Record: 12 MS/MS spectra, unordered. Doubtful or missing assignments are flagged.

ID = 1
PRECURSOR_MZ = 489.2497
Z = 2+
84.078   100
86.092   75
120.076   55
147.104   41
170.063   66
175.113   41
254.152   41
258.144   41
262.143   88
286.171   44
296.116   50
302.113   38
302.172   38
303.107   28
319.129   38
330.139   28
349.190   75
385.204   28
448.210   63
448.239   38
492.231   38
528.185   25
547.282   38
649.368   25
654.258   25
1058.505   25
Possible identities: {"ETTVVWDK": 0.60}
Precursor neutral mass: 976.485 Da
Explained peaks: 262.143 = y2; 448.210 = y3; 547.282 = y4

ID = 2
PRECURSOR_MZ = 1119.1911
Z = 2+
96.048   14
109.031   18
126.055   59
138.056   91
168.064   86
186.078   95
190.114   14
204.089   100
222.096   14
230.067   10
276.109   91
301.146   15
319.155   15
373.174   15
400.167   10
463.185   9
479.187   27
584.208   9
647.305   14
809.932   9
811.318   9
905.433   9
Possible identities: none found
Precursor neutral mass: 2236.368 Da

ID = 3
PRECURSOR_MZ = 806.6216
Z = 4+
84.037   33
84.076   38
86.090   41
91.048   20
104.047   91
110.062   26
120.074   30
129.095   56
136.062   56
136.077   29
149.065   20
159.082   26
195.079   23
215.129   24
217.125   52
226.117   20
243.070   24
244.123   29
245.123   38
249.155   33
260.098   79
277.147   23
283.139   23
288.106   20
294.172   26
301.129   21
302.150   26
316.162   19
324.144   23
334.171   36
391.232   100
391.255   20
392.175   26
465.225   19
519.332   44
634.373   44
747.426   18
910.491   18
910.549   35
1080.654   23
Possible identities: {"MQEASNGKDTMTGHWEIM[Oxidation]GLY[Phospho]IDKPFK": 0.20, "MQEAS[Phospho]NGKDTMTGHWEIM[Oxidation]GLYIDKPFK": 0.15, "MQEASNGKDT[Phospho]MTGHWEIM[Oxidation]GLYIDKPFK": 0.10, "MQEASNGKDTMT[Phospho]GHWEIM[Oxidation]GLYIDKPFK": 0.10}
Precursor neutral mass: 3222.457 Da
Explained peaks (best match): 136.077 = imm(Y); 391.232 = y3; 519.332 = y4; 747.426 = y6

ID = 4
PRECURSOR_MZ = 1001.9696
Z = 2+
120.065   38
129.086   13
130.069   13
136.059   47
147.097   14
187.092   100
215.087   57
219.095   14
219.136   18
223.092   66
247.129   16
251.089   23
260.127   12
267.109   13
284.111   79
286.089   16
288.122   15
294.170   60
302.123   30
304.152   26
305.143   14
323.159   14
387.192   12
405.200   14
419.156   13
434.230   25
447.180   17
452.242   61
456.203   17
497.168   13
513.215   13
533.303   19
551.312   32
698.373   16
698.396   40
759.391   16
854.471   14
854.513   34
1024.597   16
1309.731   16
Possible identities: {"DVSYMDS[Phospho]TGLGVFVGTFK": 0.40, "DVSYMDST[Phospho]GLGVFVGTFK": 0.30, "DVS[Phospho]YMDSTGLGVFVGTFK": 0.15}
Precursor neutral mass: 2001.925 Da
Explained peaks (best match): 434.230 = y4-H2O; 447.180 = b4-H2O; 452.242 = y4; 533.303 = y5-H2O; 551.312 = y5; 698.396 = y6; 854.471 = y8; 1024.597 = y10

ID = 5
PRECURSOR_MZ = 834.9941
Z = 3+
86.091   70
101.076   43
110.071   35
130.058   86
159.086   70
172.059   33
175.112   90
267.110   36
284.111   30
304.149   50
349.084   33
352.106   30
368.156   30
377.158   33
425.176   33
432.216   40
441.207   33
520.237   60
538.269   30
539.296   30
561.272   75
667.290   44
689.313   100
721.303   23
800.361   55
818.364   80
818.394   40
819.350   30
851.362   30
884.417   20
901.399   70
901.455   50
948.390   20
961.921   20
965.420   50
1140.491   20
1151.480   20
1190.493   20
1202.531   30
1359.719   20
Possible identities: {"IGETHEGAS[Phospho]QM[Oxidation]DWM[Oxidation]EQEQER": 0.70, "IGET[Phospho]HEGASQM[Oxidation]DWM[Oxidation]EQEQER": 0.15}
Precursor neutral mass: 2501.960 Da
Explained peaks (best match): 110.071 = imm(H); 368.156 = internal ETH; 425.176 = internal GETH; 432.216 = y3; 538.269 = b5; 561.272 = y4; 689.313 = y5; 800.361 = y6-H2O; 818.364 = y6; 901.399 = y7-CH4SO; 948.390 = y7-NH3; 1151.480 = y8

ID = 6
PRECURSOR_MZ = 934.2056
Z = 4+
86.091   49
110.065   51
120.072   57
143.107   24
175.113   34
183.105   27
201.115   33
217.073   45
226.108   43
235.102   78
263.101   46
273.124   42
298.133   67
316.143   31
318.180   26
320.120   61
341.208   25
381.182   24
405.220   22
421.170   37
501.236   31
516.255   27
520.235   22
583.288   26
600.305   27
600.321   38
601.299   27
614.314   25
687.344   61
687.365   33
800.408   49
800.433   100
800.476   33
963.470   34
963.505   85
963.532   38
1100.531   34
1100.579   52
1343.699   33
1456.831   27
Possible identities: unidentified
Precursor neutral mass: 3732.793 Da

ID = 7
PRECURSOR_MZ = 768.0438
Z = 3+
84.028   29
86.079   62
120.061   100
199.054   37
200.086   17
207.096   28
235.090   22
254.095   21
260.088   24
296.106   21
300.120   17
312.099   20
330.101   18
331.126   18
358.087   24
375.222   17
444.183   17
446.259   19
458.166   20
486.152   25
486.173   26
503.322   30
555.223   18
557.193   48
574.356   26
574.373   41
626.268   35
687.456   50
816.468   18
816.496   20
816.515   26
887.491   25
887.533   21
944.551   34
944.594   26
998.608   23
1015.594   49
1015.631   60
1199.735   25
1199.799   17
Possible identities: {"ESFS[Phospho]PSEMQAIAQELASLRK": 0.75, "ES[Phospho]FSPSEMQAIAQELASLRK": 0.10}
Precursor neutral mass: 2301.110 Da
Explained peaks (best match): 503.322 = y4; 574.373 = y5; 687.456 = y6; 816.496 = y7; 944.551 = y8; 1015.594 = y9

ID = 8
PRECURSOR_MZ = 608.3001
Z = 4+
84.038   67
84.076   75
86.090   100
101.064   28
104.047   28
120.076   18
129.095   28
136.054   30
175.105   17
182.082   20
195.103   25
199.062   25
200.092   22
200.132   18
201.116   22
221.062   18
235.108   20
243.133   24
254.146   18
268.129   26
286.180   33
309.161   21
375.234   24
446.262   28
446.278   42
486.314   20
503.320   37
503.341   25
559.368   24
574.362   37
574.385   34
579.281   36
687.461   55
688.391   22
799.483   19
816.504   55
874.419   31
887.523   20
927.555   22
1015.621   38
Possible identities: {"KESFSPS[Phospho]EMQAIAQELASLRK": 0.50, "KESFS[Phospho]PSEMQAIAQELASLRK": 0.10}
Precursor neutral mass: 2429.171 Da
Explained peaks (best match): 574.362 = y5; 579.281 = b5; 687.461 = y6; 799.483 = y7-NH3; 816.504 = y7

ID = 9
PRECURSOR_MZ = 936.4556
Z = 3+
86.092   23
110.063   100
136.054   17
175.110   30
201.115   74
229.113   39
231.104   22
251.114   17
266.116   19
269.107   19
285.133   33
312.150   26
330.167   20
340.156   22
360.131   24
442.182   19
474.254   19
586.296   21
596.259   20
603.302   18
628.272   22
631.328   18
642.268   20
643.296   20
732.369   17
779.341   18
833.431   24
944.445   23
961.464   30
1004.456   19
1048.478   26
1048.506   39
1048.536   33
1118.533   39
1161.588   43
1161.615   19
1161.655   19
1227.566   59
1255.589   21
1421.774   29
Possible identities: {"DITFHQFDGGHMFLLSQTEEVAER": 0.90}
Formula: C124H183N33O40S
Bonds covered: 7 of 23
Precursor neutral mass: 2806.345 Da
Explained peaks: 312.150 = b3-H2O; 330.167 = b3; 603.302 = y5; 628.272 = b11 2+; 944.445 = y8-NH3; 961.464 = y8; 1004.456 = b8; 1048.478 = y9; 1161.588 = y10

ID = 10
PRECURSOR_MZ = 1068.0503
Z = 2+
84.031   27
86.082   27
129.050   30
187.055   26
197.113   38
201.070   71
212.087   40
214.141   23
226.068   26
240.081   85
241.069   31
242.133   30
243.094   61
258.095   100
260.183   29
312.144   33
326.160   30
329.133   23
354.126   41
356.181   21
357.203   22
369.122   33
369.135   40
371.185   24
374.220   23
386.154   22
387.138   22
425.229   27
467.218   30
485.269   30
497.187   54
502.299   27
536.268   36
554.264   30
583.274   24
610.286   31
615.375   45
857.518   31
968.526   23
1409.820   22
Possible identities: {"EGAEQIIS[Phospho]EIQNQLQNLK": 0.60}
Precursor neutral mass: 2134.086 Da
Explained peaks: 369.135 = b4-H2O; 485.269 = y4-NH3; 502.299 = y4; 610.286 = b6-H2O; 615.375 = y5; 968.526 = y8-NH3

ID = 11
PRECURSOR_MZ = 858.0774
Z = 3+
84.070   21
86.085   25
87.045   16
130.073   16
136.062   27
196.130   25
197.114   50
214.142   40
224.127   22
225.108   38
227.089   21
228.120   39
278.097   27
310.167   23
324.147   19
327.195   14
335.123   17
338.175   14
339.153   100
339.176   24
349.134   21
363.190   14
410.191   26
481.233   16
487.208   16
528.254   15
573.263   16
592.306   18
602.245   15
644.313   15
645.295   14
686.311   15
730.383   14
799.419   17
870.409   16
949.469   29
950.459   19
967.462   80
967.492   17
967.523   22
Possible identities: {"QLNAYGGIVVTAS[Phospho]HNPPEYNGYK": 0.35, "QLNAYGGIVVT[Phospho]ASHNPPEYNGYK": 0.15, "QLNAY[Phospho]GGIVVTASHNPPEYNGYK": 0.05}
Precursor neutral mass: 2571.210 Da
Explained peaks (best match): 481.233 = y4; 573.263 = b5-NH3; 644.313 = y5; 799.419 = b8-H2O; 870.409 = y7; 967.462 = y8

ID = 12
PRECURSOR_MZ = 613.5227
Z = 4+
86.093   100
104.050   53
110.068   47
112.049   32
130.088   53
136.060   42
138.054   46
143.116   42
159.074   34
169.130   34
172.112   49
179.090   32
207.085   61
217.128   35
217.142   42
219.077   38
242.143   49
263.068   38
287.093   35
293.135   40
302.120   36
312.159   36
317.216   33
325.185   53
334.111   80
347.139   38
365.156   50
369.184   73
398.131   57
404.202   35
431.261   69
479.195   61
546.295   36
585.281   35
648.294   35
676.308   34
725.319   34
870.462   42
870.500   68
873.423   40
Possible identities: {"AM[Oxidation]DAEAGVMIS[Phospho]ASHNPVQDNGIK": 0.60, "AM[Oxidation]DAEAGVMISAS[Phospho]HNPVQDNGIK": 0.25}
Precursor neutral mass: 2450.062 Da
Explained peaks (best match): 104.050 = imm(M); 130.088 = y1-NH3; 219.077 = b2; 317.216 = y3; 325.185 = internal PVQ; 334.111 = b3; 431.261 = y4; 546.295 = y5; 870.462 = y8

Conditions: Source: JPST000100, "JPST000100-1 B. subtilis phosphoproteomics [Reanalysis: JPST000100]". Biological source: Bacillus subtilis. The peptides come from proteins digested with trypsin. The instrument was TripleTOF 5600.